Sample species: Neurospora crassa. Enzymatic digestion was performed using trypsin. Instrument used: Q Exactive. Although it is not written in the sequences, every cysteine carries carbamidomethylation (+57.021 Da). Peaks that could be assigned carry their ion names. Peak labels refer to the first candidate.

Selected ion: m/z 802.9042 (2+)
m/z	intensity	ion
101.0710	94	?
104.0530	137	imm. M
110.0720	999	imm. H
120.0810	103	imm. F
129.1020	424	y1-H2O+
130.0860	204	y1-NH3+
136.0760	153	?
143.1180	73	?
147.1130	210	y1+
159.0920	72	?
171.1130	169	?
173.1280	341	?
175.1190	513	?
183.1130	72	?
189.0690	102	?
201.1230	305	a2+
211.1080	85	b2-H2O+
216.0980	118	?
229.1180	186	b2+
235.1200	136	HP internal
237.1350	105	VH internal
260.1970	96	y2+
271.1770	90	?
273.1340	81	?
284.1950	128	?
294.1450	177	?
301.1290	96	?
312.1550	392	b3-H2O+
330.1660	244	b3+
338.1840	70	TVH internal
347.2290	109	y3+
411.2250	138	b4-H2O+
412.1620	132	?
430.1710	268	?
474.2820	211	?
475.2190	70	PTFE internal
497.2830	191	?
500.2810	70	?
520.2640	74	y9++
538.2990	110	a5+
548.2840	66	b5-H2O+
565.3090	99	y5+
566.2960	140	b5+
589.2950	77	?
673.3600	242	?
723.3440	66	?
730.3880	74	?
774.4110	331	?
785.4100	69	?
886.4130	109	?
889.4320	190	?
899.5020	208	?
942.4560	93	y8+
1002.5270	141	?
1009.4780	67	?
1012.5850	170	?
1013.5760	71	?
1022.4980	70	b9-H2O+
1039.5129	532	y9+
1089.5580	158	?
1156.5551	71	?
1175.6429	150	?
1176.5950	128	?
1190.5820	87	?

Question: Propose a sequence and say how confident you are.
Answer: EVTVHPTFESMSLK
How sure: confident, 99%

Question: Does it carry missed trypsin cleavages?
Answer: Missed cleavages: none.

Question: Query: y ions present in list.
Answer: y1, y2, y3, y5, y8 and y9.